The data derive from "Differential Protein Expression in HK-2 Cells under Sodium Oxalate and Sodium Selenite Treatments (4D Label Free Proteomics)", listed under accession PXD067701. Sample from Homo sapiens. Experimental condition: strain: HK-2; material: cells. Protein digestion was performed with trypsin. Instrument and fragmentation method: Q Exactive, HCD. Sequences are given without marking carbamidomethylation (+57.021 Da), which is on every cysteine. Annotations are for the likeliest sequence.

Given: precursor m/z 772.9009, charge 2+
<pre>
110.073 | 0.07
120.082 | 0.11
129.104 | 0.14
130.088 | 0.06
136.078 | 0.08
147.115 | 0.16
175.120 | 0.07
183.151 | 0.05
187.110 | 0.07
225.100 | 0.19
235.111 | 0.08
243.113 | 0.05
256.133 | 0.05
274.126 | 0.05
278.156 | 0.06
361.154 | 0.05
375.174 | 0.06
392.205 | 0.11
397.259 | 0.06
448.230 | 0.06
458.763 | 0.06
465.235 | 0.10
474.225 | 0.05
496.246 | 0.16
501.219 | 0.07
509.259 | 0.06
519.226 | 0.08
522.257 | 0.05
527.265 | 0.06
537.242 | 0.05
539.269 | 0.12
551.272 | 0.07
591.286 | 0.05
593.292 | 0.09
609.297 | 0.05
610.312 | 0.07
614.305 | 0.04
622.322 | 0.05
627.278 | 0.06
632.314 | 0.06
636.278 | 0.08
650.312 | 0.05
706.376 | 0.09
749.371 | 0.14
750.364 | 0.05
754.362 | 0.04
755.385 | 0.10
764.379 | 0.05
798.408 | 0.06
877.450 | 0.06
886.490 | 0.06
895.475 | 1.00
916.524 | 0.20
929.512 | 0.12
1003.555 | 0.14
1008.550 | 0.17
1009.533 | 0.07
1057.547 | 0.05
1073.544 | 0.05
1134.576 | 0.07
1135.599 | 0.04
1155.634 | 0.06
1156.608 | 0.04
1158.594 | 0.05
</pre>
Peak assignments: 110.073 imm(H) | 120.082 imm(F) | 129.104 y1-H2O+ | 130.088 y1-NH3+ | 147.115 y1+ | 256.133 internal PSA | 397.259 y3+ | 448.230 y8++ | 519.226 b6-H2O+ | 537.242 b6+ | 622.322 y5-H2O+ | 632.314 b7-H2O+ | 636.278 internal PSANEH | 650.312 b7+ | 764.379 prec-NH3++ | 798.408 y7+ | 877.450 y8-H2O+ | 895.475 y8+ | 1008.550 y9+ | 1155.634 y10+
Best candidate: ASSGSFLPSANEHLK - fairly confident, 90%
Mods: none
Calculated monoisotopic mass: 1543.7631 Da
Explained intensity: 42%
Protein: Glutaredoxin-3 (GLRX3, O76003)
Species: Homo sapiens
Termini: one end was not made by the enzyme
Residues the ladder does not order: A1-S5, S9-E12, H13-L14